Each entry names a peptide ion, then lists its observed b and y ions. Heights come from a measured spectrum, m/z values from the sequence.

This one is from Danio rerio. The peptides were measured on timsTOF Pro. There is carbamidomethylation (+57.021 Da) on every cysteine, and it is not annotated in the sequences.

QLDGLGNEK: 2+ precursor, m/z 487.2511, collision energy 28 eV
447.22 Th / 100.00 (y4)
617.33 Th / 79.83 (y6)
560.30 Th / 40.14 (y5)
390.20 Th / 23.93 (y3)
276.16 Th / 15.76 (y2)
732.35 Th / 12.36 (y7)
357.18 Th / 6.35 (b3)
845.44 Th / 6.12 (y8)
242.15 Th / 5.22 (b2)
414.20 Th / 4.88 (b4)
827.39 Th / 3.29 (b8)
698.35 Th / 1.81 (b7)
527.28 Th / 1.13 (b5)
584.30 Th / 1.02 (b6)

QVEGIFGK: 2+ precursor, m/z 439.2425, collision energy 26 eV
351.20 Th / 100.00 (y3)
650.35 Th / 67.29 (y6)
521.31 Th / 57.13 (y5)
674.35 Th / 33.33 (b6)
464.29 Th / 26.78 (y4)
204.13 Th / 26.20 (y2)
357.18 Th / 26.20 (b3)
731.37 Th / 11.90 (b7)
527.28 Th / 11.31 (b5)
749.42 Th / 6.55 (y7)

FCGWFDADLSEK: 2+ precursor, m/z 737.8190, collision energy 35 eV
308.11 Th / 100.00 (b2)
363.19 Th / 90.33 (y3)
591.30 Th / 90.33 (y5)
476.27 Th / 83.89 (y4)
662.34 Th / 82.28 (y6)
924.43 Th / 80.66 (y8)
551.21 Th / 74.17 (b4)
365.13 Th / 66.11 (b3)
1167.53 Th / 66.11 (y10)
813.30 Th / 40.33 (b6)
276.16 Th / 38.72 (y2)
698.28 Th / 38.72 (b5)
1110.51 Th / 38.72 (y9)
999.37 Th / 37.08 (b8)
777.36 Th / 35.47 (y7)
1328.53 Th / 19.36 (b11)
1327.56 Th / 14.51 (y11)

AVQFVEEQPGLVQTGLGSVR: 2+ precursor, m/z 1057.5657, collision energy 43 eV
299.17 Th / 100.00 (b3)
588.35 Th / 76.71 (y6)
674.35 Th / 76.71 (b6)
545.31 Th / 75.34 (b5)
916.52 Th / 63.04 (y9)
931.45 Th / 63.04 (b8)
446.24 Th / 60.25 (b4)
361.22 Th / 50.68 (y3)
531.32 Th / 45.21 (y5)
1183.68 Th / 39.72 (y12)
1086.63 Th / 35.62 (y11)
817.45 Th / 28.76 (y8)
1311.74 Th / 16.44 (y13)
689.39 Th / 13.70 (y7)
418.24 Th / 12.33 (y4)
803.39 Th / 12.33 (b7)
1029.61 Th / 12.33 (y10)
1297.68 Th / 12.33 (b12)

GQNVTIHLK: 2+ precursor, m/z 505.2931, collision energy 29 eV
611.39 Th / 100.00 (y5)
397.26 Th / 42.31 (y3)
500.25 Th / 41.36 (b5)
300.13 Th / 35.57 (b3)
824.50 Th / 34.62 (y7)
710.46 Th / 33.64 (y6)
399.20 Th / 24.04 (b4)
750.39 Th / 24.04 (b7)
260.20 Th / 22.12 (y2)
510.34 Th / 8.65 (y4)
863.47 Th / 8.65 (b8)

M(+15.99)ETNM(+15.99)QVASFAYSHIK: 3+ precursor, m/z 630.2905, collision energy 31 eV
718.39 Th / 100.00 (y6)
767.27 Th / 88.33 (b6)
952.49 Th / 72.51 (y8)
639.21 Th / 71.68 (b5)
484.29 Th / 68.31 (y4)
865.46 Th / 66.65 (y7)
359.70 Th / 59.18 (y6++)
647.35 Th / 58.35 (y5)
433.23 Th / 51.66 (y7++)
492.18 Th / 47.51 (b4)
1023.53 Th / 47.51 (y9)
512.27 Th / 45.00 (y9++)
397.26 Th / 43.33 (y3)
866.34 Th / 43.33 (b7)
260.20 Th / 38.33 (y2)
476.75 Th / 37.50 (y8++)
699.35 Th / 35.84 (y12++)
937.38 Th / 35.84 (b8)
871.41 Th / 32.50 (y15++)
561.80 Th / 20.00 (y10++)
1122.59 Th / 19.17 (y10)
277.09 Th / 9.17 (b2)

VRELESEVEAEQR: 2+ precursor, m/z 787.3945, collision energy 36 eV
303.18 Th / 100.00 (y2)
1071.53 Th / 67.97 (b9)
1189.57 Th / 65.38 (y10)
627.35 Th / 57.71 (b5)
731.37 Th / 52.59 (y6)
1399.67 Th / 52.59 (b12)
503.26 Th / 48.71 (y4)
843.42 Th / 46.14 (b7)
942.49 Th / 26.93 (b8)
947.44 Th / 26.93 (y8)
385.22 Th / 23.07 (b3)
1076.49 Th / 23.07 (y9)
632.30 Th / 15.38 (y5)
1271.61 Th / 14.10 (b11)
1318.61 Th / 14.10 (y11)

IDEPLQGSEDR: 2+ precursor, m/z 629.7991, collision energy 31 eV
563.24 Th / 100.00 (y5)
804.38 Th / 85.45 (y7)
290.15 Th / 45.46 (y2)
691.30 Th / 38.18 (y6)
901.44 Th / 36.35 (y8)
1030.48 Th / 34.55 (y9)
358.16 Th / 32.74 (b3)

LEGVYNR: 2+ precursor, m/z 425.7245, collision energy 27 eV
608.32 Th / 100.00 (y5)
737.36 Th / 46.39 (y6)
452.23 Th / 25.61 (y3)
551.29 Th / 22.75 (y4)
289.16 Th / 12.48 (y2)
300.16 Th / 10.50 (b3)
243.13 Th / 8.09 (b2)

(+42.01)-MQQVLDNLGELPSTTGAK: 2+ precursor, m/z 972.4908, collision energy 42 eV
430.18 Th / 100.00 (b3)
529.24 Th / 69.09 (b4)
661.35 Th / 63.92 (y7)
302.12 Th / 40.21 (b2)
774.44 Th / 28.86 (y8)
275.17 Th / 26.29 (y3)
376.22 Th / 22.17 (y4)
477.27 Th / 22.17 (y5)
1415.74 Th / 22.17 (y14)
642.33 Th / 20.10 (b5)
871.40 Th / 19.59 (b7)
984.48 Th / 19.59 (b8)
1187.63 Th / 19.07 (y12)
960.50 Th / 18.55 (y10)
1073.58 Th / 18.55 (y11)
757.35 Th / 17.53 (b6)
1041.50 Th / 17.00 (b9)
564.30 Th / 16.49 (y6)
1302.65 Th / 13.92 (y13)
903.48 Th / 10.83 (y9)
1170.55 Th / 6.19 (b10)